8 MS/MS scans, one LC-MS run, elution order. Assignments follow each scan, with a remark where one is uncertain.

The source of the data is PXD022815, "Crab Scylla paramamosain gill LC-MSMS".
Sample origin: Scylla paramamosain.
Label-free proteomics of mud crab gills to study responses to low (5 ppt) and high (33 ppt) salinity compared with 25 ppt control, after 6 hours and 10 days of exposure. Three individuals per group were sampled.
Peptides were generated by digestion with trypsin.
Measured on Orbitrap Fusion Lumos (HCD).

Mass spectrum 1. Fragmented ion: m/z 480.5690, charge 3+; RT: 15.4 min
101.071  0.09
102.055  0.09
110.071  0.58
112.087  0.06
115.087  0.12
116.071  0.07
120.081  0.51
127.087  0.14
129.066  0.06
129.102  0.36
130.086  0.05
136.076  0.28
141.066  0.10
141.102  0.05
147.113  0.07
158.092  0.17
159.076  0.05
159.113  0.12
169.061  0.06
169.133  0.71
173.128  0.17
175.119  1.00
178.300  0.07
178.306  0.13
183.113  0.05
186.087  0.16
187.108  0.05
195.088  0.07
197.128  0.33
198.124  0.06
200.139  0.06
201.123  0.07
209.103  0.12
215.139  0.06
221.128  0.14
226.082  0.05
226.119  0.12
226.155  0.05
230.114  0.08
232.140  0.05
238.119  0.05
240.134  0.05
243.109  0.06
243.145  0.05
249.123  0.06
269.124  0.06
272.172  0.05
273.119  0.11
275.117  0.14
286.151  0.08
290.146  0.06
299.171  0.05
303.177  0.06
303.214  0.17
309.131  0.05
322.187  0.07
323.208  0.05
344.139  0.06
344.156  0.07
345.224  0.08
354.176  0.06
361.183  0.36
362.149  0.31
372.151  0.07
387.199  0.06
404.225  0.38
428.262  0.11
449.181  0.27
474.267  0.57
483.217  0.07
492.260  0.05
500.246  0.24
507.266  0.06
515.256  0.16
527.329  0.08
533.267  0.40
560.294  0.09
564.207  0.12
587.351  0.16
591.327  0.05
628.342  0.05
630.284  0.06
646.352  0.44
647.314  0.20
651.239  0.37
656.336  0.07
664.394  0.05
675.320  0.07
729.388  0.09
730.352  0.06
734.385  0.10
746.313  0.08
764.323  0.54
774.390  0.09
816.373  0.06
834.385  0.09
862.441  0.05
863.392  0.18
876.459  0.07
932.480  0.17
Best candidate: KNQEFM[Oxidation]LETQR
Posterior probability: 0.99
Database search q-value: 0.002; From protein: Plasminogen receptor (KT) (O3P69_001704, A0AAW0UYX0); Stretches of unproven order: K1-N2, Q3-E4
Peaks accounted for: 175.12 = y1; 120.08 = imm F; 646.35 = y5; 533.27 = y4; 404.23 = y3; 500.25 = b4; 647.31 = b5; 158.09 = y1-NH3; 515.26 = y4-H2O; 226.12 = b2-NH3; 101.07 = imm Q; 729.39 = y6-CH4SO; 102.06 = imm E; 286.15 = y2-NH3; 372.15 = int NQE; 483.22 = b4-NH3; 876.46 = y7-CH4SO; 112.09 = imm R-NH3; 630.28 = b5-NH3; 303.18 = y2; 387.20 = y3-NH3; 730.35 = b6-CH4SO; 354.18 = b3-NH3; 243.15 = b2; 628.34 = y5-H2O

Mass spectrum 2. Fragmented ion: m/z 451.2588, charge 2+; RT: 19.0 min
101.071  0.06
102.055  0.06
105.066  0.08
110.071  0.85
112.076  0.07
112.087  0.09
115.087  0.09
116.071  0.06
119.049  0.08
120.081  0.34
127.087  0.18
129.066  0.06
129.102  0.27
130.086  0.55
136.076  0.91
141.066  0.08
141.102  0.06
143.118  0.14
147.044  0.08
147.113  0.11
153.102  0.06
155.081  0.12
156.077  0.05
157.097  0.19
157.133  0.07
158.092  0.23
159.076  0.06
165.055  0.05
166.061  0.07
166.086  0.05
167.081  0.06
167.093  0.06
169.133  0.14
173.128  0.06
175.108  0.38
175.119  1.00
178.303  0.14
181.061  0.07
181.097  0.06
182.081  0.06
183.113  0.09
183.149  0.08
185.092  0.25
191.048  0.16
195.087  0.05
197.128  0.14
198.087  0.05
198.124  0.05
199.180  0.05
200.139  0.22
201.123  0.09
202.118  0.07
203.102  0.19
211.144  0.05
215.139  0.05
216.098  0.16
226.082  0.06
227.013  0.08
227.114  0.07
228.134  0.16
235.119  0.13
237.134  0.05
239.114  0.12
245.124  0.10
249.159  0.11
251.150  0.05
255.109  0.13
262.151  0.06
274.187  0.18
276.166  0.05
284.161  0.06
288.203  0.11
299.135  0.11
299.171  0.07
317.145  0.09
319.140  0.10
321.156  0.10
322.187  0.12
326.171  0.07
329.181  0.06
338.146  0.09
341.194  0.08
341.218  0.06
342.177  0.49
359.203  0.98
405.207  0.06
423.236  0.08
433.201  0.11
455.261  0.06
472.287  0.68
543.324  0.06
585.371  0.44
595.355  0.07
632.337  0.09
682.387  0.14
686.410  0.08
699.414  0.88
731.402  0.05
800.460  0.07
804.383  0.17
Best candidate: SGATLLSPR
Posterior probability: 0.75
Peaks accounted for: 175.12 = y1; 359.20 = y3; 472.29 = y4; 342.18 = y3-NH3; 585.37 = y5; 158.09 = y1-NH3; 216.10 = b3; 228.13 = y4-NH3 2+; 299.14 = b4-H2O; 112.09 = imm R-NH3; 317.15 = b4; 341.19 = y3-H2O; 455.26 = y4-NH3; 198.09 = b3-H2O

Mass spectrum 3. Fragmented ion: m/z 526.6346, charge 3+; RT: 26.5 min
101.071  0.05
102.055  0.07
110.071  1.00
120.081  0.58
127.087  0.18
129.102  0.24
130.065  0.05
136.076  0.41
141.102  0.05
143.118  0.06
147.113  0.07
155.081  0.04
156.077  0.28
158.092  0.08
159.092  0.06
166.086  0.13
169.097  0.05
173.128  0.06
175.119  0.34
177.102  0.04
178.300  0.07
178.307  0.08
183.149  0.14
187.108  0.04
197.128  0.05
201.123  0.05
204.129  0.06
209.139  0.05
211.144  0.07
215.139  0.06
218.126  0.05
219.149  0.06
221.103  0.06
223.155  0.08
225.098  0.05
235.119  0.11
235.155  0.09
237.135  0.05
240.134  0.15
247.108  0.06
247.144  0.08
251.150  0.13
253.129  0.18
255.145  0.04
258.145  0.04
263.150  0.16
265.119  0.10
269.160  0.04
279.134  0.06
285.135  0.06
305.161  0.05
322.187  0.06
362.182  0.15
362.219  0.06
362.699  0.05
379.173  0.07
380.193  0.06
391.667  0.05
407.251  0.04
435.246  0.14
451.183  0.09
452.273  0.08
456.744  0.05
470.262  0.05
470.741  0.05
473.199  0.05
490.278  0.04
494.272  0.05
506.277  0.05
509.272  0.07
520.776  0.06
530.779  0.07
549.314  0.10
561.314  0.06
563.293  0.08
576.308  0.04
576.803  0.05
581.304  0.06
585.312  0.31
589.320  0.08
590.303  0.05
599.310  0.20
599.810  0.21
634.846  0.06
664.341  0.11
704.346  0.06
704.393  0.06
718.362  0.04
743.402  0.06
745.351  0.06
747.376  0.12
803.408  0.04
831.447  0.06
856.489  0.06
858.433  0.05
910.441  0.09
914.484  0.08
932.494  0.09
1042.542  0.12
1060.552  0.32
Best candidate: unknown

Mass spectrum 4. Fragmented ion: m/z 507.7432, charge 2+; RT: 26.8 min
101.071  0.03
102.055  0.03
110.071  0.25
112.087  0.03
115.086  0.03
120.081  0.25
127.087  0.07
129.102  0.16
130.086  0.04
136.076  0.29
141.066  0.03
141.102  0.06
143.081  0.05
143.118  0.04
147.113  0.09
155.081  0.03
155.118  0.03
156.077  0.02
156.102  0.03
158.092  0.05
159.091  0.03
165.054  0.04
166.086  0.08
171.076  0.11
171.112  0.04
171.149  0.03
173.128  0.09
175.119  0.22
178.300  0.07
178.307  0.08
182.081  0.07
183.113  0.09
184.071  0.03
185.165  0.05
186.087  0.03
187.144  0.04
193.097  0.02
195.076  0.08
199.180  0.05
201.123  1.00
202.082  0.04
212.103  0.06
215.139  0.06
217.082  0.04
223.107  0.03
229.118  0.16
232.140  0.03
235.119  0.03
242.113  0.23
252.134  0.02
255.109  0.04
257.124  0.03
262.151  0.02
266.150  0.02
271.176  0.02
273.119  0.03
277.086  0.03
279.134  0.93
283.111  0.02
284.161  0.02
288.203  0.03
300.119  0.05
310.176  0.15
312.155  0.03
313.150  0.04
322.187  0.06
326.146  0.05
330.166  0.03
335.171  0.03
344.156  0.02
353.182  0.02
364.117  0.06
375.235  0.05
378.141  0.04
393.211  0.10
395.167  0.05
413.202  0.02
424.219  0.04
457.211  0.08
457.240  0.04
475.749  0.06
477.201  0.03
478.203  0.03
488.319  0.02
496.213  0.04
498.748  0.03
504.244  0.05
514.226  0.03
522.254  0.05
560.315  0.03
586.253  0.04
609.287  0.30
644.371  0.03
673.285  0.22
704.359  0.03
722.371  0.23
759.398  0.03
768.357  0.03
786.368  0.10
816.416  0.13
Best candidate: DLLSEM[Oxidation]YK
Posterior probability: 0.90
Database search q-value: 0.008; From protein: glutathione transferase (O3P69_018200, A0AAW0TIX1); Stretches of unproven order: D1-L2
Peaks accounted for: 201.12 = a2; 609.29 = y5-CH4SO; 136.08 = imm Y; 722.37 = y6-CH4SO; 673.29 = y5; 229.12 = b2; 129.10 = y1-H2O; 310.18 = y2; 393.21 = y3-CH4SO; 786.37 = y6; 147.11 = y1; 457.21 = y3; 364.12 = int SEM[Oxidation]; 522.25 = y4-CH4SO; 586.25 = y4; 130.09 = y1-NH3; 312.16 = int LSE-H2O; 102.06 = imm E; 330.17 = int LSE; 477.20 = int LSEM[Oxidation]; 768.36 = y6-H2O

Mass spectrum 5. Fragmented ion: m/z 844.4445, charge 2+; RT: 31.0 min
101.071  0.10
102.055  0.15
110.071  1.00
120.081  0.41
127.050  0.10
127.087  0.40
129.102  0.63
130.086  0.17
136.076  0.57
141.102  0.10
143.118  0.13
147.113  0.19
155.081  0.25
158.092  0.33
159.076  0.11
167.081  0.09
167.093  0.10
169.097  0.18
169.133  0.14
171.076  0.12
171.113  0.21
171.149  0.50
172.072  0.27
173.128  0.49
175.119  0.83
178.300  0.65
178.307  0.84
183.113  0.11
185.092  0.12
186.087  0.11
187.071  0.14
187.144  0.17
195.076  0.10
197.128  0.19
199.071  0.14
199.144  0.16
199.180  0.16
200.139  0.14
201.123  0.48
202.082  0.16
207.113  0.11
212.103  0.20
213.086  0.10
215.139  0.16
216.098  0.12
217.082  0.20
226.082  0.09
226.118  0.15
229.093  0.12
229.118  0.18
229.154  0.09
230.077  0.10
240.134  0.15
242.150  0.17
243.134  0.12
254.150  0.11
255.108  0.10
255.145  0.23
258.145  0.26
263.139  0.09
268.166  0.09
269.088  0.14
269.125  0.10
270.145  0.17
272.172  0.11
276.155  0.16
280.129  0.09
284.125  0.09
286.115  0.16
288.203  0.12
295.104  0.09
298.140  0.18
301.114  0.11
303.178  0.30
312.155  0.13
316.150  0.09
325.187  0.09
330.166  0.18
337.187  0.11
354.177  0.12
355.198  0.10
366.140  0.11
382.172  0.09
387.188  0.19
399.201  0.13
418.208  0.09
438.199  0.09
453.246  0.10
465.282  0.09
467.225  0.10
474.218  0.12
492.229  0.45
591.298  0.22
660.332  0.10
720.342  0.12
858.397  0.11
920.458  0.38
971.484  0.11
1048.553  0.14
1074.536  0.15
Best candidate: no confident match

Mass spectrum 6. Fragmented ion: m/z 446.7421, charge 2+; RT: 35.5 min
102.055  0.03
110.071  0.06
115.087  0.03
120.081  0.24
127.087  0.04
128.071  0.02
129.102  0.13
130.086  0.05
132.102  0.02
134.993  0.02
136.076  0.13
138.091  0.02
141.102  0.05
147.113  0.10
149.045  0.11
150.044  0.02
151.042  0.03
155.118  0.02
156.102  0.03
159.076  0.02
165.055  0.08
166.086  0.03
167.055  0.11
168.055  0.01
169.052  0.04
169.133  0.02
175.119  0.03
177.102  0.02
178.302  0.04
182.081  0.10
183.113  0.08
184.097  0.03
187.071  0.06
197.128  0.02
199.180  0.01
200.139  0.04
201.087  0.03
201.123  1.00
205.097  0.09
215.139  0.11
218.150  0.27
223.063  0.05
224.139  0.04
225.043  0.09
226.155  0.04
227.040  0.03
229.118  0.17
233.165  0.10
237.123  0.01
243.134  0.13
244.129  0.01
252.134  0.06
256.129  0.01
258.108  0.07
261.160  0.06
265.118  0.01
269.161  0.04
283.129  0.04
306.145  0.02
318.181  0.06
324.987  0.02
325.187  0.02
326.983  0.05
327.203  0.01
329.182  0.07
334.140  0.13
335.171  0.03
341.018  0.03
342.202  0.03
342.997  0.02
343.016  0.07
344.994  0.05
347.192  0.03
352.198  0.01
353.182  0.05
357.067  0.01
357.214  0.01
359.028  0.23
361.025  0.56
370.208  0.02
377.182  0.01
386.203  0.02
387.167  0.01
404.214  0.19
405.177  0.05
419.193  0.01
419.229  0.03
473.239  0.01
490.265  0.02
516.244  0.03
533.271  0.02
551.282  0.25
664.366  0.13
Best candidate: DLLFGEAK
Posterior probability: 0.95
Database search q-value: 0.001; Stretches of unproven order: D1-L2
Peaks accounted for: 201.12 = a2; 218.15 = y2; 551.28 = y5; 120.08 = imm F; 404.21 = y4; 229.12 = b2; 129.10 = y1-H2O; 664.37 = y6; 334.14 = int FGE; 147.11 = y1; 258.11 = int GEA; 329.18 = y3-H2O; 318.18 = int LFG; 405.18 = int FGEA; 130.09 = y1-NH3; 200.14 = y2-H2O; 347.19 = y3; 342.20 = b3; 102.06 = imm E; 533.27 = y5-H2O; 386.20 = y4-H2O

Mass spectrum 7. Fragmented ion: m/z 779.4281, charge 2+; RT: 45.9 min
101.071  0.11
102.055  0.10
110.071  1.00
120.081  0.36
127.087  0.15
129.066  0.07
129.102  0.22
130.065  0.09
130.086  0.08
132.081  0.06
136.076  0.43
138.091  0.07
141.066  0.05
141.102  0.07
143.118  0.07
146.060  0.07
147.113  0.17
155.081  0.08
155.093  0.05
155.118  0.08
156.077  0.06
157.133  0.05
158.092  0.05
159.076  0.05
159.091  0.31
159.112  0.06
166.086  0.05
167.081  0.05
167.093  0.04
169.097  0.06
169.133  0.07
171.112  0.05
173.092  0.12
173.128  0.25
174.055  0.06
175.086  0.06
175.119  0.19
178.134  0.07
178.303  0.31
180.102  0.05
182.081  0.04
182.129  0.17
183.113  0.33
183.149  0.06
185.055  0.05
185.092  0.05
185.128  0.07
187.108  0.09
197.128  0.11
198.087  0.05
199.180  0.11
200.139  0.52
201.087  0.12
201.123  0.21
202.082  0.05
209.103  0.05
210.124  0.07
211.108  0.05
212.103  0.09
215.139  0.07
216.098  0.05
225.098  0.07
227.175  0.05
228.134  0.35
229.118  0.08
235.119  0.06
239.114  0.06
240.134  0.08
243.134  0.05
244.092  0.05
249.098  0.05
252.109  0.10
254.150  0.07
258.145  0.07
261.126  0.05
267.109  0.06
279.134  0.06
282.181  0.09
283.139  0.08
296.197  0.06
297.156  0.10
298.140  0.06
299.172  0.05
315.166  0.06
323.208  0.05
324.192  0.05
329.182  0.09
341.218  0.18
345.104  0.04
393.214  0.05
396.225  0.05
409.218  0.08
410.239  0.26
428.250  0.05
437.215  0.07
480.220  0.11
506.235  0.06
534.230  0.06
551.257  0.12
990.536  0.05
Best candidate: unknown

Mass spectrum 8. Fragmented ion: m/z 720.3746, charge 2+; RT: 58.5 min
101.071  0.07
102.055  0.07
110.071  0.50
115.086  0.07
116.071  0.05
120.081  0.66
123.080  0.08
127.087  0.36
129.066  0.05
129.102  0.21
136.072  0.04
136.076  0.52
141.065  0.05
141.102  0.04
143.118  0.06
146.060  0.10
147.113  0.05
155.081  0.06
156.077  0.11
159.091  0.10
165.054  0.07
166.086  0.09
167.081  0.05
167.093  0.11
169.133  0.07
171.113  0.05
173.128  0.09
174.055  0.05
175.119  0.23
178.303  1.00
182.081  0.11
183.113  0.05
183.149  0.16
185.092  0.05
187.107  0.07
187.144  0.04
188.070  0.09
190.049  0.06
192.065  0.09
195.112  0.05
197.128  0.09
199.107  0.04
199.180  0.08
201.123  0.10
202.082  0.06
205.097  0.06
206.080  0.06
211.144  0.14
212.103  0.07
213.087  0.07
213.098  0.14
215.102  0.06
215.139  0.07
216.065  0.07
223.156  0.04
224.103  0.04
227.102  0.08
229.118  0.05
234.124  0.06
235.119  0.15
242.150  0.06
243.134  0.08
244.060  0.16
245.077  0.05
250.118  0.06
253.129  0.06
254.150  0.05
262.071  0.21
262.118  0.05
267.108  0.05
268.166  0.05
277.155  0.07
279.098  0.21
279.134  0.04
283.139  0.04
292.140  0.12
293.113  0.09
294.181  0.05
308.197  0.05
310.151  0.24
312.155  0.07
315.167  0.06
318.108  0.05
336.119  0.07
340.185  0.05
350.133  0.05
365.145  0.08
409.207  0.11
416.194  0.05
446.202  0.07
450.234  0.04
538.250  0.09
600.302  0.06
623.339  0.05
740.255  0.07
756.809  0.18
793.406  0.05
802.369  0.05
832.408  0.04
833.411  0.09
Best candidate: unidentified